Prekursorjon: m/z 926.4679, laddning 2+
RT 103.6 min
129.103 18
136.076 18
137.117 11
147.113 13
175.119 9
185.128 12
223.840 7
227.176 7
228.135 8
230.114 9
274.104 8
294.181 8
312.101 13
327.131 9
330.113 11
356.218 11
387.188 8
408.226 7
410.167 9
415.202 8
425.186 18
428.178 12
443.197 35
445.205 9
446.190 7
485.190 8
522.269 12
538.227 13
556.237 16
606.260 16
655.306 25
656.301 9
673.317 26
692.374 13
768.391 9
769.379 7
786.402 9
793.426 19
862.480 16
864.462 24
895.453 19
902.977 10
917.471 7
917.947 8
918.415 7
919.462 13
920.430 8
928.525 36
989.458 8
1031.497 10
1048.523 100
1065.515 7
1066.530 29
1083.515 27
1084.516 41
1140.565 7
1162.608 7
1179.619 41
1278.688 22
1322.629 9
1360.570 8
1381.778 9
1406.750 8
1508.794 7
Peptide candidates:
* ESQTQVIW(ox)ATGLNNFK (highly likely)
PTMs: oxidation on W8; Calculated mass: 1850.9163 Da; Mass error: +2.7 ppm; Bonds covered: 11 of 15; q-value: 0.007; Protein: Regulator of chromosome condensation (Rcc1, P25171); Protein's organism: Drosophila melanogaster; Measured neutral mass: 1850.921 Da; Stretches of unproven order: E1-T4, G11-L12
Assignments:
129.103 18 [y1-H2O]
136.076 18 [unknown]
137.117 11 [unknown]
147.113 13 [y1]
175.119 9 [unknown]
185.128 12 [unknown]
223.840 7 [unknown]
227.176 7 [unknown]
228.135 8 [internal QV]
230.114 9 [internal QT]
274.104 8 [unknown]
294.181 8 [y2]
312.101 13 [unknown]
327.131 9 [b3-H2O]
330.113 11 [unknown]
356.218 11 [unknown]
387.188 8 [unknown]
408.226 7 [y3]
410.167 9 [unknown]
415.202 8 [unknown]
425.186 18 [unknown]
428.178 12 [b4-H2O]
443.197 35 [unknown]
445.205 9 [internal SQTQ]
446.190 7 [b4]
485.190 8 [unknown]
522.269 12 [y4]
538.227 13 [unknown]
556.237 16 [b5-H2O]
606.260 16 [unknown]
655.306 25 [b6-H2O]
656.301 9 [unknown]
673.317 26 [b6]
692.374 13 [y6]
768.391 9 [b7-H2O]
769.379 7 [b7-NH3]
786.402 9 [b7]
793.426 19 [y7]
862.480 16 [unknown]
864.462 24 [y8]
895.453 19 [unknown]
902.977 10 [unknown]
917.471 7 [precursor-H2O 2+]
917.947 8 [precursor-NH3 2+]
918.415 7 [unknown]
919.462 13 [unknown]
920.430 8 [unknown]
928.525 36 [unknown]
989.458 8 [unknown]
1031.497 10 [unknown]
1048.523 100 [y9-H2O]
1065.515 7 [unknown]
1066.530 29 [y9]
1083.515 27 [unknown]
1084.516 41 [unknown]
1140.565 7 [unknown]
1162.608 7 [unknown]
1179.619 41 [y10]
1278.688 22 [y11]
1322.629 9 [unknown]
1360.570 8 [unknown]
1381.778 9 [unknown]
1406.750 8 [y12]
1508.794 7 [unknown]

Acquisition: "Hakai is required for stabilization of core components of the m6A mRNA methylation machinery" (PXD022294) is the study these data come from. Species: Drosophila melanogaster. Sample details: strain: S2R+; material: cells; silac mix: Hakai knockdown (heavy) vs lacZ control knockdown (light), forward. The peptides result from digestion with trypsin. Instrument and fragmentation method: Q Exactive Plus, HCD.